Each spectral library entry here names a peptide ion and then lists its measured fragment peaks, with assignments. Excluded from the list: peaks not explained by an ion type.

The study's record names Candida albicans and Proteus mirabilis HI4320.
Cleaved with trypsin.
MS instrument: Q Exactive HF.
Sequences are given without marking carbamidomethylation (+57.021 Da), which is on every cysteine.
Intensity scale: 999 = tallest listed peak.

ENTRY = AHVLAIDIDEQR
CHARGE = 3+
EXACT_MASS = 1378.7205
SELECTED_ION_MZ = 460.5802
# m/z | Height | Annotation
158.093 | 178 | y1-NH3
175.119 | 519 | y1
209.103 | 999 | b2
286.149 | 234 | y2-NH3
303.178 | 477 | y2
308.171 | 767 | b3
421.257 | 354 | b4
432.216 | 511 | y3
464.299 | 192 | a5
492.294 | 503 | b5
547.248 | 709 | y4
660.335 | 201 | y5
775.352 | 150 | y6
Confidence in the match: near certain